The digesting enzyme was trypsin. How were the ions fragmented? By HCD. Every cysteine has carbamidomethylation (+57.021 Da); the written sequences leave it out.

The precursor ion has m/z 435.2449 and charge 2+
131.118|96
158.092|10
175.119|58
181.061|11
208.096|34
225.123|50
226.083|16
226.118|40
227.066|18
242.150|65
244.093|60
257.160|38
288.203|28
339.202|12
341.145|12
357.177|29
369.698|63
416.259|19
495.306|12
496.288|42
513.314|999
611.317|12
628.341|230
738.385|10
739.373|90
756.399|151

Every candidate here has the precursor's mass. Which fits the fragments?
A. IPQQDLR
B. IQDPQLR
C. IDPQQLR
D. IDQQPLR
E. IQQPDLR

Choice B, IQDPQLR. Matching the b and y ions to the spectrum gives 4 for A, 9 for B, 4 for C, 6 for D and 5 for E.

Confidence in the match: 0.99
Peak annotations: 158.092 -> y1-NH3; 175.119 -> y1; 225.123 -> b2-NH3; 226.118 -> PQ internal; 242.150 -> b2; 244.093 -> QD internal; 257.160 -> y4++; 288.203 -> y2; 339.202 -> PQL internal; 341.145 -> QDP internal; 357.177 -> b3; 369.698 -> y6-H2O++; 416.259 -> y3; 495.306 -> y4-H2O; 496.288 -> y4-NH3; 513.314 -> y4; 611.317 -> y5-NH3; 628.341 -> y5; 738.385 -> y6-H2O; 739.373 -> y6-NH3; 756.399 -> y6